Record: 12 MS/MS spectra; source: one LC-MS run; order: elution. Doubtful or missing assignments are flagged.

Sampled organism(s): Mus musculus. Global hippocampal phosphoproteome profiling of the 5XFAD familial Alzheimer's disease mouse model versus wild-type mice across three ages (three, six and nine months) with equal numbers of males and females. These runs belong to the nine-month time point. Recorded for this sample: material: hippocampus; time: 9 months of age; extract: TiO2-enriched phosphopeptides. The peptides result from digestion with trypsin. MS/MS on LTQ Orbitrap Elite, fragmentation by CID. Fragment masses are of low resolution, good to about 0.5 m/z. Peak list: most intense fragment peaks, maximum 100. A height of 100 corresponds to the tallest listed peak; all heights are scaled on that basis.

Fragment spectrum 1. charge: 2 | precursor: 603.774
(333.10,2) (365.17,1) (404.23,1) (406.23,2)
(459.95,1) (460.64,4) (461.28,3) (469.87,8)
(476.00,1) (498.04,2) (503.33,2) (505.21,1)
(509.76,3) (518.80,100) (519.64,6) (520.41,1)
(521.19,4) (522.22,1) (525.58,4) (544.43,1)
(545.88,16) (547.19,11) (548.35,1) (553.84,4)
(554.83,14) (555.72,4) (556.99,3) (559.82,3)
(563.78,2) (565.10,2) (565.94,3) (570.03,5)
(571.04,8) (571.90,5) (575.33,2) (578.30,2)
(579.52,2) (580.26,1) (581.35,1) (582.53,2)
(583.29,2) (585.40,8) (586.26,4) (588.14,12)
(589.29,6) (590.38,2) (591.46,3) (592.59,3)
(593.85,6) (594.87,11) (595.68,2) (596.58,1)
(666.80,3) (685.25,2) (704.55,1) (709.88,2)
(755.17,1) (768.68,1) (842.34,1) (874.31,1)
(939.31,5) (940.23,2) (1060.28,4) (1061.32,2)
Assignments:
- y10-H3PO4 2+ or y9 2+, 469.87
- y10 2+, 518.80
- b6-H3PO4, 521.19
- b6-H3PO4 M+1, 522.22
- y11 2+, 547.19
- precursor-H3PO4 2+, 554.83
- y6-H2O, 570.03
- y6-NH3, 571.04
- y6, 588.14
- precursor-H2O 2+, 594.87
- y9, 939.31
- y9 M+1, 940.23
- b11, 1060.28
- b11 M+1, 1061.32
Candidate: LGPPSS(ph)PSAADK [high, 85%]; else LGPPSSPS(ph)AADK [very low, 10%]; else LGPPS(ph)SPSAADK [very low, 5%]

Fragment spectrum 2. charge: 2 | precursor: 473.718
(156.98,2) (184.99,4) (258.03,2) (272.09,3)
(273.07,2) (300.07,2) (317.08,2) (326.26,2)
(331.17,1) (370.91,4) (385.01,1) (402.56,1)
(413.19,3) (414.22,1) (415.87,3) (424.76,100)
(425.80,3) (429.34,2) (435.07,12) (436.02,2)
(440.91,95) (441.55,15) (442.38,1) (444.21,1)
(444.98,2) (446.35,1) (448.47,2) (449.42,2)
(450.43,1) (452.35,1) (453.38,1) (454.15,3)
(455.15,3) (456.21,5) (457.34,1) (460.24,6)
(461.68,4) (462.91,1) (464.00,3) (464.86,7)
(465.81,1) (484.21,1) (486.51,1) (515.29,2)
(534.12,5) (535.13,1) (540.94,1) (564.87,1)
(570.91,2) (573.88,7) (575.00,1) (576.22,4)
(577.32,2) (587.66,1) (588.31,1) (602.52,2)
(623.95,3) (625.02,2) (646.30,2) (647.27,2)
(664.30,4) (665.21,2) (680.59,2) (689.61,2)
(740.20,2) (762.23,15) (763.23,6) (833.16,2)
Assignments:
- b2, 184.99
- a3, 272.09
- y3, 370.91
- b4, 413.19
- b4 M+1, 414.22
- precursor-H3PO4 2+, 424.76
- y4, 534.12
- y4 M+1, 535.13
- b5, 576.22
- b5 M+1, 577.32
- y6-H3PO4, 664.30
- y6-H3PO4 M+1, 665.21
- y6, 762.23
- y6 M+1, 763.23
Candidate: LADLYGS(ph)K [very high, 99%]

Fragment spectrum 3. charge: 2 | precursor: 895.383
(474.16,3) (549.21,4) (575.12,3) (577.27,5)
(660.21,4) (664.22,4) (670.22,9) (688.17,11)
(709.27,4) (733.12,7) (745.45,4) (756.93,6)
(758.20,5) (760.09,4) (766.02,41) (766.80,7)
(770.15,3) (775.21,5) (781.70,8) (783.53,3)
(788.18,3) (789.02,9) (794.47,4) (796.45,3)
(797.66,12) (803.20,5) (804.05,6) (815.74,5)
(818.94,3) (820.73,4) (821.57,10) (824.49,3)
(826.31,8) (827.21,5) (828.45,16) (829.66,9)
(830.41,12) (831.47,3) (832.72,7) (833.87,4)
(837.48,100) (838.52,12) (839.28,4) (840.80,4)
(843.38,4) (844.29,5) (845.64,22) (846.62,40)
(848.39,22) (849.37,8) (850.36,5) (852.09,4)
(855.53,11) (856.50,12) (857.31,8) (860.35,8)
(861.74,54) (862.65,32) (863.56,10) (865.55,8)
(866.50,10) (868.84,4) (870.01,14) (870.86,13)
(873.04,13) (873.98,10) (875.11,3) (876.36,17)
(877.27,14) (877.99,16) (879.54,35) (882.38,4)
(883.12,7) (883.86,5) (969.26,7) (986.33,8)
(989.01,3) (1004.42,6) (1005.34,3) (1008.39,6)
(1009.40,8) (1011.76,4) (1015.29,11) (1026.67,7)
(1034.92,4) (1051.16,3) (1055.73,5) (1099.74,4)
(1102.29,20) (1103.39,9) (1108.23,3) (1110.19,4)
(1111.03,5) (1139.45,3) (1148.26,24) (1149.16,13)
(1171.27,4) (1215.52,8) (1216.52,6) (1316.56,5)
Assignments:
- b4, 474.16
- b5, 575.12
- y5, 577.27
- a6, 660.21
- y6, 664.22
- b6-H2O, 670.22
- b6, 688.17
- b7, 775.21
- y8-H2O, 830.41
- y8-H2O M+1, 831.47
- b8-H3PO4, 844.29
- precursor-H3PO4 2+, 846.62
- y8, 848.39
- y8 M+1, 849.37
- y10-H3PO4, 1004.42
- y10-H3PO4 M+1, 1005.34
- y9, 1015.29
- y10, 1102.29
- y10 M+1, 1103.39
- b10-H2O, 1108.23
- y11, 1215.52
- y12, 1316.56
Candidate: SPC(cam)ETISS(ph)PSSTLESK [high, 85%]; else SPC(cam)ETISSPS(ph)STLESK [very low, 5%]

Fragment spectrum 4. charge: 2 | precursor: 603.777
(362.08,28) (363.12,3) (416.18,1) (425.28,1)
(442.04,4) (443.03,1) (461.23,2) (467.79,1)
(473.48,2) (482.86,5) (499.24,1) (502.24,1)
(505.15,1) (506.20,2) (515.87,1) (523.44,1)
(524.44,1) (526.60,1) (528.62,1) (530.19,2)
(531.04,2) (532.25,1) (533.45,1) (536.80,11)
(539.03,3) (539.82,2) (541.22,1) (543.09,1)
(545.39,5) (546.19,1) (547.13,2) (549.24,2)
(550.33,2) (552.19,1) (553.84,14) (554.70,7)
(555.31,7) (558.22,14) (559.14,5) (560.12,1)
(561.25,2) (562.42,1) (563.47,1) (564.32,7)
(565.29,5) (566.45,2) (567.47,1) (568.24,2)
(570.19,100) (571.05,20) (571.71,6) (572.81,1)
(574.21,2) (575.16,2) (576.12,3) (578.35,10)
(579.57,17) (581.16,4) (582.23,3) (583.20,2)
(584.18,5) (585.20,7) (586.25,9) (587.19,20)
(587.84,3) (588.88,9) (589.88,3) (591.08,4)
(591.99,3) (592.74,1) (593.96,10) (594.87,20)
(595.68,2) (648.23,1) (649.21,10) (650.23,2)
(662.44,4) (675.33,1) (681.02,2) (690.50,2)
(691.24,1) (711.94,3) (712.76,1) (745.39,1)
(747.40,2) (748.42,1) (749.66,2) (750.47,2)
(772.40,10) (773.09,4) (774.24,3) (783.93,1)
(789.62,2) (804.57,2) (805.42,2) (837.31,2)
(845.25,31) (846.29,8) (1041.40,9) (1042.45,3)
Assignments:
- y3, 362.08
- y3 M+1, 363.12
- y5, 558.22
- y5 M+1, 559.14
- precursor-H2O 2+, 594.87
- b7-H3PO4, 648.23
- b6, 649.21
- b6 M+1, 650.23
- b8-H3PO4, 747.40
- b8-H3PO4 M+1, 748.42
- b8, 845.25
- b8 M+1, 846.29
- b10, 1041.40
- b10 M+1, 1042.45
Candidate: SPTS(ph)PVPVPVM(ox) [low, 55%]; else S(ph)PTSPVPVPVM(ox) [very low, 30%]; else SPT(ph)SPVPVPVM(ox) [very low, 10%]

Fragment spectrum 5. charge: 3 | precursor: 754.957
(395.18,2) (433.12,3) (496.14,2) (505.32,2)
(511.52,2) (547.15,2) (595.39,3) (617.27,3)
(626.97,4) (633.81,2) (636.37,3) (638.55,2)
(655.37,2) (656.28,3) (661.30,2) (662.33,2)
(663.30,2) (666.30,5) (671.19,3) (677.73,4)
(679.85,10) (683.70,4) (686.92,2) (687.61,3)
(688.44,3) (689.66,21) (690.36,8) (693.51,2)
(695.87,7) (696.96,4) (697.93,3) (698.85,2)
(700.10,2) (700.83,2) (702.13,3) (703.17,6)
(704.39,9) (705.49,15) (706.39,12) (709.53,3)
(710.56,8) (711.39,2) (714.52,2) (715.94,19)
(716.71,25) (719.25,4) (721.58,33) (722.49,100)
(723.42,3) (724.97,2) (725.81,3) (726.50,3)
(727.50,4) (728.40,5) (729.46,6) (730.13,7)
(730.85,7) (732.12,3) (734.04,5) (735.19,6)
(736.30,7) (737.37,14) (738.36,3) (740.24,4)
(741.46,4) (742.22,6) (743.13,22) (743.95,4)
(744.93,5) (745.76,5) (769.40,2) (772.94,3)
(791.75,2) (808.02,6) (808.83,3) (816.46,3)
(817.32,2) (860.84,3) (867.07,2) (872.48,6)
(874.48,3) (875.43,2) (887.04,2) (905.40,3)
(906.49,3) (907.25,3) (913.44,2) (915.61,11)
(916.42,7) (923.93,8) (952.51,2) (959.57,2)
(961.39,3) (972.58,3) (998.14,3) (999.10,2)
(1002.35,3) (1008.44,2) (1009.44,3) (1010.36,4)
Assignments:
- b4, 433.12
- y6-H3PO4, 662.33
- y11 2+, 679.85
- y13-H3PO4 2+, 715.94
- precursor-H3PO4 3+, 722.49
- y6-NH3 or b14-H2O 2+, 743.13
- b9, 905.40
- y16 2+, 915.61
Candidate: GDM(ox)ISQSGLS(ph)NSTESLDS(ph)MK [low, 40%]; else GDM(ox)ISQSGLSNS(ph)TESLDS(ph)MK [very low, 25%]; else GDM(ox)ISQSGLS(ph)NSTES(ph)LDSMK [very low, 10%]; else GDM(ox)ISQSGLSNS(ph)TES(ph)LDSMK [very low, 5%]

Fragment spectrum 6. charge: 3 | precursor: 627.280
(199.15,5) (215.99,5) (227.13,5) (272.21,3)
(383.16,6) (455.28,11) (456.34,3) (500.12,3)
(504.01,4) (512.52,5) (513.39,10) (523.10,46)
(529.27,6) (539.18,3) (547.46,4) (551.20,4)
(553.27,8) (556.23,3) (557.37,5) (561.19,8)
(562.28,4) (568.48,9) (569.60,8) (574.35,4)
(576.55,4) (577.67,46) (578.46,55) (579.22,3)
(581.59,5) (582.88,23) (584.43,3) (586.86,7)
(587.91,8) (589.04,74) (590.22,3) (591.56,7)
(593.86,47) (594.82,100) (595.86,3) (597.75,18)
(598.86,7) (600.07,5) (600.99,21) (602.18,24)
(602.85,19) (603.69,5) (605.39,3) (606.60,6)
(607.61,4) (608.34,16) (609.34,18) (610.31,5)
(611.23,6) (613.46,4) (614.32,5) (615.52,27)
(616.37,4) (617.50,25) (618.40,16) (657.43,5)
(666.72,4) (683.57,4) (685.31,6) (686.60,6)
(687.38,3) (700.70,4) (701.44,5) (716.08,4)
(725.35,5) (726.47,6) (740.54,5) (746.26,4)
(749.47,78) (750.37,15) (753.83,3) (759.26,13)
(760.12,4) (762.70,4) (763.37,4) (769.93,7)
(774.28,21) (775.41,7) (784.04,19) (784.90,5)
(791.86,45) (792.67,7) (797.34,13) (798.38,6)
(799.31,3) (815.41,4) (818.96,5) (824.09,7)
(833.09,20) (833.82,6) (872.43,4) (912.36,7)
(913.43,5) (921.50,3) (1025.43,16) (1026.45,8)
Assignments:
- b3, 383.16
- y15-H3PO4 3+, 523.10
- y16 3+, 593.86
- precursor-H3PO4 3+, 594.82
- y11 2+, 600.99
- y14 2+, 749.47
- y15-H3PO4 2+, 784.04
- y15 2+, 833.09
Candidate: TNS(ph)PSISPSMLSNAEHK [high, 95%]

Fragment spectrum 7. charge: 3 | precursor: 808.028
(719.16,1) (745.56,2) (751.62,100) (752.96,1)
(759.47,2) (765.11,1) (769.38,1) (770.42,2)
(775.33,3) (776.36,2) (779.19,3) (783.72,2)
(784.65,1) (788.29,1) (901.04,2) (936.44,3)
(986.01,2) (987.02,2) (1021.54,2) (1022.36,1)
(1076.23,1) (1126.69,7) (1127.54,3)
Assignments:
- y20 3+, 751.62
- y13 2+, 779.19
- y15 2+, 901.04
- y16 2+, 936.44
- y20 2+, 1126.69
Candidate: AVPIAVADEGESES(ph)EDDDLKPR [low, 45%]; else AVPIAVADEGES(ph)ESEDDDLKPR [low, 45%]

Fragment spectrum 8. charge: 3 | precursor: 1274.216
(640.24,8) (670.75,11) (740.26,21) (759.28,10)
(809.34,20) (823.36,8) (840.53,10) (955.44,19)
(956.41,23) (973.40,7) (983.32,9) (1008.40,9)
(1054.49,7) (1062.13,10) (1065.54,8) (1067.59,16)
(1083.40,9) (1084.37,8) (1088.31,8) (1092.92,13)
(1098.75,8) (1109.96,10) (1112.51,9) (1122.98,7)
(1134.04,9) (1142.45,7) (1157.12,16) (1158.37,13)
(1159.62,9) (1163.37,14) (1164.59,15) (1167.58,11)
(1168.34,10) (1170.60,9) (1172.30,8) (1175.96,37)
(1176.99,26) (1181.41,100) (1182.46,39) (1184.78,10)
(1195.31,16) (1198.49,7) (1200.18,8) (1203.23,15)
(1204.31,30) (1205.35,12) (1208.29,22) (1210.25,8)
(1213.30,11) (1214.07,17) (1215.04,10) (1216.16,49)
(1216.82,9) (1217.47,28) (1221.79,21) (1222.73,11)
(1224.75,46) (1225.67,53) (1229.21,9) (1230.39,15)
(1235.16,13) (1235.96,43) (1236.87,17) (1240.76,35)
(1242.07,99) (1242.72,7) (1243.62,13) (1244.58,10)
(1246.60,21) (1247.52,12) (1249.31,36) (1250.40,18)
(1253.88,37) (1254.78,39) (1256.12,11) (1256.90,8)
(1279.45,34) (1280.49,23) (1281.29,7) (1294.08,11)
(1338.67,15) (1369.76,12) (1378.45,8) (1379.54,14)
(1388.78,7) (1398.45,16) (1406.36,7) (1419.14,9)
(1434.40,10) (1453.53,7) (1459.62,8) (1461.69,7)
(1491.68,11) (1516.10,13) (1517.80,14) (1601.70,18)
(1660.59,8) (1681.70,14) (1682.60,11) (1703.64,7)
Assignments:
- y11 2+, 640.24
- b9-NH3, 823.36
- b9, 840.53
- b10 or b20 2+, 955.44
- y8, 956.41
- b11-H2O, 1008.40
- b12-H2O, 1065.54
- b12, 1083.40
- y11-H3PO4, 1181.41
- y21 2+, 1184.78
- y11, 1279.45
- y11 M+1, 1280.49
- b15, 1338.67
- y25 2+, 1369.76
- y12, 1378.45
- y26 2+, 1398.45
- b16, 1453.53
- b30 2+, 1461.69
- b18, 1681.70
- b18 M+1, 1682.60
Candidate: IVEGQGQGADAGPSADEVNNNTC(cam)SAVPPEGLMDS(ph)PEK [high, 90%]

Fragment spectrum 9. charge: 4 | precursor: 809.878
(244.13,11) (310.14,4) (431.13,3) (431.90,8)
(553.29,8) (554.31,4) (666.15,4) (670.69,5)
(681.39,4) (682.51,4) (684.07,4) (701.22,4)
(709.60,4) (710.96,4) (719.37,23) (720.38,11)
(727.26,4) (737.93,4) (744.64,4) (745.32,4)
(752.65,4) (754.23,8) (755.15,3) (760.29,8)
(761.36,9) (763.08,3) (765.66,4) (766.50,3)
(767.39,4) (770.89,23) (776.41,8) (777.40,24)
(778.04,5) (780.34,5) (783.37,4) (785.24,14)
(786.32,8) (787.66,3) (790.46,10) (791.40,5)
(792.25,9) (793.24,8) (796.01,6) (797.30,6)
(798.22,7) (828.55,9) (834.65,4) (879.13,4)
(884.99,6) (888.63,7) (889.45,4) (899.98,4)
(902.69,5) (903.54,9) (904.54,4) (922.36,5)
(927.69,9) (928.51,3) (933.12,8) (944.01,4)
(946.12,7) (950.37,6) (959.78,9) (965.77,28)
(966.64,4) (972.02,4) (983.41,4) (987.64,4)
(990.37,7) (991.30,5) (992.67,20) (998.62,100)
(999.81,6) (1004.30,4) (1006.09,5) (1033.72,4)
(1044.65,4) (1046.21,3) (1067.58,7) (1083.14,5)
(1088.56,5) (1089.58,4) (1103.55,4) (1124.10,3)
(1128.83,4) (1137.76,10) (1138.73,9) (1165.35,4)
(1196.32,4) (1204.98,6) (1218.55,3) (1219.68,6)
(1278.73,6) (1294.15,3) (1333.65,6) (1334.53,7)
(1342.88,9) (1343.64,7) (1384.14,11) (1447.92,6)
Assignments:
- y2, 244.13
- y5, 553.29
- y6, 681.39
- b7, 719.37
- b7 M+1, 720.38
- y7 or b16-H3PO4 2+, 828.55
- b9, 903.54
- b9 M+1, 904.54
- b27 3+, 998.62
- y18 2+, 1067.58
- b11, 1103.55
- y19 2+, 1124.10
- b22 2+, 1204.98
- b12, 1218.55
- b24 2+, 1342.88
Candidate: VQPPSPLPSSIDSNS(ph)S(ph)PEEATQFQPIVPK [very low, 30%]; else VQPPSPLPSSIDSNSS(ph)PEEAT(ph)QFQPIVPK [very low, 25%]; else VQPPSPLPSSIDS(ph)NSS(ph)PEEATQFQPIVPK [very low, 10%]; else VQPPSPLPSSIDSNS(ph)SPEEAT(ph)QFQPIVPK [very low, 10%]

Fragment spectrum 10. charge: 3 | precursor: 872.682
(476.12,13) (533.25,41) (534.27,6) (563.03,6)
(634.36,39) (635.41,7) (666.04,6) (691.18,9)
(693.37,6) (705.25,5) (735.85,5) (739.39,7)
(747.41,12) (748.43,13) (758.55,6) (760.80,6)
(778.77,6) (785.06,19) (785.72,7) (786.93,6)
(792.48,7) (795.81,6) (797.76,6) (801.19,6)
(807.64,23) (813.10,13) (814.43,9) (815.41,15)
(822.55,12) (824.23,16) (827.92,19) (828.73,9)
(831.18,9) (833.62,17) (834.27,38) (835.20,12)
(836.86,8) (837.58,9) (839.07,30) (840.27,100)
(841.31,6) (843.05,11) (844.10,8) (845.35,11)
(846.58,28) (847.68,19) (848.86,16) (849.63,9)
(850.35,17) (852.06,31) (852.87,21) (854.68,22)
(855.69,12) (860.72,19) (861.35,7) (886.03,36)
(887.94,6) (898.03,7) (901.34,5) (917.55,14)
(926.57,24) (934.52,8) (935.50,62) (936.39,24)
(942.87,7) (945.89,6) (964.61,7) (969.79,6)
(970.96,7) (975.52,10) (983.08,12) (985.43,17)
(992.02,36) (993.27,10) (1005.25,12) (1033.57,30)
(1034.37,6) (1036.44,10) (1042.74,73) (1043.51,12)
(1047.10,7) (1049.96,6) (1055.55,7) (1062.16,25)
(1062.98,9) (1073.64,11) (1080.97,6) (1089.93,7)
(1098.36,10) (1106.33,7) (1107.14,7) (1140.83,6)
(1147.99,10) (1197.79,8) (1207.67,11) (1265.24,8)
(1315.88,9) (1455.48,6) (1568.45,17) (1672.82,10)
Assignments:
- y4, 476.12
- y5, 533.25
- y5 M+1, 534.27
- y6, 634.36
- y6 M+1, 635.41
- b6-H2O, 705.25
- b13-H3PO4 2+, 735.85
- y7, 747.41
- b13 2+, 785.06
- b15-H3PO4 2+, 836.86
- precursor-H3PO4 3+, 840.27
- y8, 846.58
- y8 M+1, 847.68
- b14 2+, 850.35
- b15 2+, 886.03
- y9, 917.55
- b16-H2O 2+, 926.57
- b16 2+, 935.50
- b17-H3PO4 2+, 942.87
- b17-H2O 2+, 983.08
- b17 2+, 992.02
- y18 2+, 1005.25
- b18-H2O 2+, 1033.57
- b18 2+, 1042.74
- y19 2+, 1055.55
- b19-H2O 2+, 1062.16
- b12, 1455.48
- b13, 1568.45
Candidate: YVEDTDGS(ph)S(ph)PEDLMAVLTGAEEK [low, 60%]; else YVEDT(ph)DGSS(ph)PEDLMAVLTGAEEK [very low, 35%]

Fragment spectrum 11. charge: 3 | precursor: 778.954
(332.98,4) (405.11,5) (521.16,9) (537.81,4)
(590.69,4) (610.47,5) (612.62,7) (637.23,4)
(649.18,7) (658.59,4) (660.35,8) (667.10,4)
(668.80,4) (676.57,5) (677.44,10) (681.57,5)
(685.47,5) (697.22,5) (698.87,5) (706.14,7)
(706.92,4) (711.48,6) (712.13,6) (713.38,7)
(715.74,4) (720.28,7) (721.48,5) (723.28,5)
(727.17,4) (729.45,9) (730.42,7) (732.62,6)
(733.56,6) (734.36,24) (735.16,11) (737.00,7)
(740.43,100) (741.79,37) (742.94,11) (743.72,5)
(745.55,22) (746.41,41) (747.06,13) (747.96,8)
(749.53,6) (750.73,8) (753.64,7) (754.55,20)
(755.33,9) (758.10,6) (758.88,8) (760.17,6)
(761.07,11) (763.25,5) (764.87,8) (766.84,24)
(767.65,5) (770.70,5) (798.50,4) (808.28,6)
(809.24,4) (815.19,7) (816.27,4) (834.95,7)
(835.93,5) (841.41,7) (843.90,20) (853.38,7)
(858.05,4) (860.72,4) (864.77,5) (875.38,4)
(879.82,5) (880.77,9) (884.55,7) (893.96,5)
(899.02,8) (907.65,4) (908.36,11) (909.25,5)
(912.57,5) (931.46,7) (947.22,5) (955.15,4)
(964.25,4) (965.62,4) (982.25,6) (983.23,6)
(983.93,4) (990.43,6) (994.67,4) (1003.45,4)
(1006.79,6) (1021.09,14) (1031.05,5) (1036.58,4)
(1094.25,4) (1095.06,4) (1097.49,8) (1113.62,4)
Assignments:
- y3, 405.11
- b4, 521.16
- b6, 649.18
- y11 2+, 677.44
- y6, 740.43
- y12 2+, 741.79
- precursor-H3PO4 3+, 746.41
- y7, 841.41
- y14 2+, 843.90
- b8, 853.38
Candidate: FEDEGAGFEES(ph)SETGDYEEK [moderate, 80%]; else FEDEGAGFEESS(ph)ETGDYEEK [very low, 20%]

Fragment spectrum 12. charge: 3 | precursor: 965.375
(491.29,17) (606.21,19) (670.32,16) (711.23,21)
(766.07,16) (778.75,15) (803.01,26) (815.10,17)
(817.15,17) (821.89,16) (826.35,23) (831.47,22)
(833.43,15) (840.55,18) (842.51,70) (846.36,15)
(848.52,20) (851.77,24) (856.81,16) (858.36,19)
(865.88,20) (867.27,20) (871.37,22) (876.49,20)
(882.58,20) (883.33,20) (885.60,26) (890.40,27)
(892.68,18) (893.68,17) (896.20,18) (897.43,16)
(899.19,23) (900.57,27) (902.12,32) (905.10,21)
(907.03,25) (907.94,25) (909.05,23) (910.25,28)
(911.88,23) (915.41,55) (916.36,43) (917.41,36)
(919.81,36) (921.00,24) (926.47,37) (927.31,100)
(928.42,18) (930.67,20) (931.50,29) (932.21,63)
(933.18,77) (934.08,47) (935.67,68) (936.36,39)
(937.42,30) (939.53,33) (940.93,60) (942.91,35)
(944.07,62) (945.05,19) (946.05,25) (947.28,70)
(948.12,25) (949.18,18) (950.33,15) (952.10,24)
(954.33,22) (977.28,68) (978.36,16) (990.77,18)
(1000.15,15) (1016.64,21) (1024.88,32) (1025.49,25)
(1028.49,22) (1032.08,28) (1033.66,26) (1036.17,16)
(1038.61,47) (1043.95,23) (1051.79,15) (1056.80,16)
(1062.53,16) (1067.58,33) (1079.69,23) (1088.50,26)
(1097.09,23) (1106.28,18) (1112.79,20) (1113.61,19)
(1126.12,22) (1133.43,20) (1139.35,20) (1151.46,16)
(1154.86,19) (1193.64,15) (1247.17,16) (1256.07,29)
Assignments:
- y5, 491.29
- y6, 606.21
- y13 2+, 670.32
- b7-H3PO4, 711.23
- b14 2+, 821.89
- y16 2+, 842.51
- b15-H3PO4 2+ or y8-NH3, 846.36
- b8, 896.20
- precursor-H3PO4 3+, 933.18
- y17 2+, 935.67
- y10, 977.28
- y10 M+1, 978.36
- y18 2+, 1000.15
- b18 2+, 1016.64
- b9, 1025.49
- y22 2+, 1256.07
Candidate: AVNVS(ph)EESEWTENSFQGGQEDGGDDK [low, 55%]; else AVNVSEES(ph)EWTENSFQGGQEDGGDDK [very low, 20%]; else AVNVSEESEWT(ph)ENSFQGGQEDGGDDK [very low, 10%]